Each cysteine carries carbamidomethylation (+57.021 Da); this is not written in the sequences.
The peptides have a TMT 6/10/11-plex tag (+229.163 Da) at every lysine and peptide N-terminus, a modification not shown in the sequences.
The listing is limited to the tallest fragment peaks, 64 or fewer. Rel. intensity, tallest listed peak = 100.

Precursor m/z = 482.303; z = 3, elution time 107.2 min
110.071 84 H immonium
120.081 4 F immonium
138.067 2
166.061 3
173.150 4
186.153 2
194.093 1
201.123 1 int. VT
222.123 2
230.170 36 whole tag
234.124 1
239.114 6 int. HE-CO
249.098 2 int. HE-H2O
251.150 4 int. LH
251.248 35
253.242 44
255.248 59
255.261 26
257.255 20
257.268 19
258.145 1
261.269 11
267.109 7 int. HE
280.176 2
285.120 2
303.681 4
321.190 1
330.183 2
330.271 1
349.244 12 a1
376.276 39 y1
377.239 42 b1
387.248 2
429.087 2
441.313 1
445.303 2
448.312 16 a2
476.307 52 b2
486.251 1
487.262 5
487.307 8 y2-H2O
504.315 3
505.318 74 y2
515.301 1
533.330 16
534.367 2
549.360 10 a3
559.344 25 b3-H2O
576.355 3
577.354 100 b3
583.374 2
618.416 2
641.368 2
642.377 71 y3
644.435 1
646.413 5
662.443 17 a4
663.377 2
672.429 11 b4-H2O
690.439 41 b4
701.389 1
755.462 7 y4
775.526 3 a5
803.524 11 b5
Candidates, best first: {"FVTLLHEK": "secure, 99%"}
Modifications: only the fixed ones; Bond coverage: 7 of 7; Source protein: Receptor expression-enhancing protein (A0A3Q2EC91); Position in protein: 8-15; Taxon: Cyprinodon variegatus; Residues the ladder does not order: none

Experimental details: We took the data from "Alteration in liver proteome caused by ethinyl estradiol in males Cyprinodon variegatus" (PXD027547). Organism of origin: Cyprinodon variegatus. For digestion, trypsin was used. Run on LTQ Orbitrap Elite.